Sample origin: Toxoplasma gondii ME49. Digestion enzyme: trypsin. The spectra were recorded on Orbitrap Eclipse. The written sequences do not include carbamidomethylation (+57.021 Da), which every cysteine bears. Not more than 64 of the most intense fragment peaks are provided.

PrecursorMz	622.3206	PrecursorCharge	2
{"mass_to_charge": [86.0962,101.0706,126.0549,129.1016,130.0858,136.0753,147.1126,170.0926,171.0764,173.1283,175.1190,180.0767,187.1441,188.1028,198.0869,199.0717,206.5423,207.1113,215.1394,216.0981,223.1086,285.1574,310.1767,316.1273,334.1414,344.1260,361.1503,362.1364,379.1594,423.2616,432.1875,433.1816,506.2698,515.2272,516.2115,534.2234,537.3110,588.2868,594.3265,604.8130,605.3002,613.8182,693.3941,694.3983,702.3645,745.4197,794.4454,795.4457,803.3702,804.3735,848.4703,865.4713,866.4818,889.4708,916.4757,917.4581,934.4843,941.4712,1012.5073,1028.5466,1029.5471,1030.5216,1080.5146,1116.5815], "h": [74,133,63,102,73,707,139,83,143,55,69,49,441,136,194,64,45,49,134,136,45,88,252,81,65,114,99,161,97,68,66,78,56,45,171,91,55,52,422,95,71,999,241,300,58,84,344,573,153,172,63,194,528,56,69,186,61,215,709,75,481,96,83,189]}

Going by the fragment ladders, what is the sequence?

The precursor's neutral mass is 1242.627 Da, given m/z 622.3206 and charge 2+.

y series, read from the C-terminus, beginning at water plus a proton (19.018):
y1 147.1126: +128.0948 = K
y2 310.1767: +163.0641 = Y
y3 423.2616: +113.0849 = L/I
y4 537.3110: +114.0494 = N
y5 594.3265: +57.0155 = G
y6 693.3941: +99.0676 = V
y7 794.4454: +101.0513 = T
y8 865.4713: +71.0259 = A
y9 1028.5466: +163.0753 = Y
End of the y ladder to MH+: 215.09 = a gap that may be N + T, or Q + S (this step gives no order)

b ladder from the N-terminus, baseline proton = 1.007:
b2 216.0981: +215.0908 = a gap that may be N + T, or Q + S (this step gives no order)
b3 379.1594: +163.0613 = Y

From these steps alone: [215.0908]YATVGNLYK. L is written for L/I.

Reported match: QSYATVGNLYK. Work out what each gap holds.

QS weighs 215.091, for the gap of 215.0908.
Calculated mass 1242.624 Da; observed 1242.627 Da.

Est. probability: 99%
Explained peaks:
imm(L/I) 86.0962
a1 101.0706
y1-H2O 129.1016
y1-NH3 130.0858
imm(Y) 136.0753
y1 147.1126
a2 188.1028
b2-H2O 198.0869
b2-NH3 199.0717
b2 216.0981
internal GNL 285.1574
y2 310.1767
b3-H2O 361.1503
b3-NH3 362.1364
b3 379.1594
y3 423.2616
b4-H2O 432.1875
y9-NH3^2+ 506.2698
b5-NH3 534.2234
y4 537.3110
y5 594.3265
p-NH3^2+ 613.8182
y6 693.3941
y7 794.4454
b8-H2O 803.3702
y8 865.4713
y9 1028.5466
b10-NH3 1080.5146